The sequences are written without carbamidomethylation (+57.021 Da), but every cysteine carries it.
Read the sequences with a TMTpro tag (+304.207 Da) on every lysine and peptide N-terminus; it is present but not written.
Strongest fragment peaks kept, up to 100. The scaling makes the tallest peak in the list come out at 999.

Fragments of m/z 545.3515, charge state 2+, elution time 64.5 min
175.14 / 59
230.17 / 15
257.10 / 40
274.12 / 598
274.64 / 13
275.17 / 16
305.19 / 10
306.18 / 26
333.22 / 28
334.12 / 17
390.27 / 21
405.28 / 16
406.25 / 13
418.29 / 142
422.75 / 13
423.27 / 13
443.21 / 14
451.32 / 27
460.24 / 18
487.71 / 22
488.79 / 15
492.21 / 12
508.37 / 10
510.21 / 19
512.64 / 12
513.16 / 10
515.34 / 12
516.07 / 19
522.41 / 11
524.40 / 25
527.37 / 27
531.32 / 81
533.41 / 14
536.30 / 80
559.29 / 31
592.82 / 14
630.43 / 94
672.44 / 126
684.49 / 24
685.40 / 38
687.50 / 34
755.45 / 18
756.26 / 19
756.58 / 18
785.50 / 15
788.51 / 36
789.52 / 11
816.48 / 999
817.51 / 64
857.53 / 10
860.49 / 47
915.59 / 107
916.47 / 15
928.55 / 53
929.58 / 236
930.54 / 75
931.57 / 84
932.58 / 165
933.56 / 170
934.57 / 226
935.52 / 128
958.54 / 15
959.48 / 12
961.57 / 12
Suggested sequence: IIVGEVR
How sure: 90%
Next best: LLVGEVR, probability 5%
I/L variants: identical fragment masses.
PTMs: only the fixed ones
Chemical formula: C43[13C]7H89N11[15N]2O13
Calculated mass: 1088.6878 Da
Intensity explained: 58%
Backbone bonds with an ion: 6 of 6
Residues whose order the peaks leave open: none
Peaks accounted for (first sequence): 175.14 [y(1)]; 274.12 [y(2)]; 559.29 [y(5)]; 672.44 [y(6)]; 418.29 [b(1)]; 531.32 [b(2)]; 630.43 [b(3)]; 687.50 [b(4)]; 816.48 [b(5)]; 915.59 [b(6)]; 257.10 [y(2)-NH3]; 390.27 [a(1)]; 788.51 [a(5)]; 536.30 [p-H2O++]; 817.51 [b(5) isotope]; 916.47 [b(6) isotope]

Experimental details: The sample derives from Streptomyces formicae. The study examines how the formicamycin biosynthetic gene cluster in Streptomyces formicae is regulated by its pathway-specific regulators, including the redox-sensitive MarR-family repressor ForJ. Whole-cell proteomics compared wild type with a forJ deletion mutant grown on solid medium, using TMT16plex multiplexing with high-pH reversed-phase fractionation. Sample details: material: whole-cell biomass; medium: SFM agar; time: 5 days growth. Digestion: trypsin. Note that the data were acquired on Orbitrap Eclipse with CID fragmentation. MS2 resolution: low (0.5 m/z tolerance).